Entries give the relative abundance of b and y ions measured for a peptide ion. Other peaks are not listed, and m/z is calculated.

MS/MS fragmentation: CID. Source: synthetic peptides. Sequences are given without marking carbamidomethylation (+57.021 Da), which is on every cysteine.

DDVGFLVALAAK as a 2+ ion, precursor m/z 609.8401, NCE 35
218.150		5 y2
231.061		6 b2
289.187		17 y3
330.130		15 b3
387.151		12 b4
402.271		33 y4
416.768		3 y8++
445.279		2 y9++
473.308		39 y5
494.813		22 y10++
534.219		40 b5
552.327		5 y11++
572.377		57 y6
647.304		30 b6
685.461		77 y7
746.372		27 b7
817.409		31 b8
832.529		26 y8
889.551		100 y9
930.493		25 b9
988.619		22 y10
1001.530		14 b10
1072.567		9 b11

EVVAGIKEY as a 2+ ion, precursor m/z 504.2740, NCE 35
182.081		14 y1
229.118		15 b2
311.124		10 y2
328.187		10 b3
340.684		2 y6++
390.219		18 y7++
399.224		11 b4
413.737		2 b8++
439.219		100 y3
456.245		3 b5
552.303		23 y4
569.329		13 b6
609.324		65 y5
680.361		57 y6
697.424		6 b7
779.430		34 y7
826.467		18 b8

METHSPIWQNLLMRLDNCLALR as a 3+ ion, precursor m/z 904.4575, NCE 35
499.197		2 b4
586.229		7 b5
631.329		1 y10++
632.355		1 y5
669.319		1 b11++
687.871		2 y11++
725.861		2 b12++
744.413		2 y12++
746.398		9 y6
791.381		5 b13++
796.366		2 b7
801.434		4 y13++
861.425		6 y7
865.464		5 y14++
869.432		3 b14++
958.503		7 y15++
974.509		5 y8
982.445		1 b8
983.487		6 b16++
1015.045		3 y16++
1040.509		1 b17++
1063.572		100 y17++
1107.088		50 y18++
1110.504		2 b9
1120.524		1 b18++
1175.617		8 y19++
1177.066		1 b19++
1212.585		2 b20++
1224.547		5 b10
1226.141		10 y20++
1269.127		2 b21++
1290.662		3 y21++
1337.631		1 b11

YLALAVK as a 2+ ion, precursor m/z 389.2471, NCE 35
147.113		1 y1
277.155		34 b2
317.218		2 y3
348.192		3 b3
430.302		5 y4
501.340		100 y5
614.424		7 y6
631.381		1 b6

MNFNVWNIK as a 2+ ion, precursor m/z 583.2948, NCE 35
246.091		27 b2
260.197		11 y2
374.240		14 y3
393.159		18 b3
460.753		12 y7++
507.202		16 b4
517.775		18 y8++
560.319		89 y4
606.270		23 b5
659.388		23 y5
773.430		50 y6
792.350		5 b6
906.393		9 b7
920.499		100 y7
1019.477		32 b8
1034.542		25 y8

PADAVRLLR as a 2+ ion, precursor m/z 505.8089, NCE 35
169.097		2 b2
175.119		19 y1
284.124		8 b3
288.203		2 y2
305.669		1 b6++
328.732		2 y5++
355.161		6 b4
362.211		1 b7++
364.250		100 y6++
401.287		8 y3
418.753		1 b8++
421.764		12 y7++
454.230		2 b5
457.283		5 y8++
610.331		3 b6
723.415		2 b7
727.494		2 y6
836.499		21 b8

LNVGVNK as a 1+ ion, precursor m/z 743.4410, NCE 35
228.134		9 b2
261.156		39 y2
327.203		11 b3
360.224		17 y3
384.224		17 b4
417.246		51 y4
483.293		51 b5
516.314		100 y5
597.336		41 b6
630.357		18 y6